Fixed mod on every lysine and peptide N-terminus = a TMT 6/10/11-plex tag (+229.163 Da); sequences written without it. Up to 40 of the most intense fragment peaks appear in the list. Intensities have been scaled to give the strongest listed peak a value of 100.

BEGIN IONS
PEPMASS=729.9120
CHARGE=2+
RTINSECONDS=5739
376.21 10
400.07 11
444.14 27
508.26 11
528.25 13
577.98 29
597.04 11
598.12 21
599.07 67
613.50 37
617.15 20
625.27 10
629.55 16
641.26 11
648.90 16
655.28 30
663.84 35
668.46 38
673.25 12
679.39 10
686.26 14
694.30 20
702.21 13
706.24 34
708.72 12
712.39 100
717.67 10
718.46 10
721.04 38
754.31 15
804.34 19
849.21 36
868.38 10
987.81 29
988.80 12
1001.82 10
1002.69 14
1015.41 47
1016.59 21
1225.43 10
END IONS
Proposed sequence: NPTIVNFPITN (0.98)
Modified residues: only the fixed ones
Molecular formula: C64[13C]4H108N15[15N]O19
Monoisotopic mass: 1457.8081 Da
Protein's organism: Homo sapiens
Precursor neutral mass: 1457.809 Da
Interpreted peaks:
y(4) 444.14
b(4) 655.28
precursor-H2O++ 721.04
b(5) 754.31
y(7) 804.34
b(6) 868.38
b(7) 1015.41
b(7) isotope 1016.59

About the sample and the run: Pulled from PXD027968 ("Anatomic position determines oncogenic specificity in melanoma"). Biological source: Homo sapiens. Sample details: strain: WM3918; material: melanoma cells; genotype: CRKL overexpression; extract: anti-V5 immunoprecipitation; multiplexed groups: V5-tagged CRKL bait (6 replicates) and untagged CRKL control (5 replicates). For digestion, trypsin was used. MS2 spectra: CID, acquired on Orbitrap Fusion Lumos. Low-resolution MS/MS; allow 0.5 m/z on fragment masses.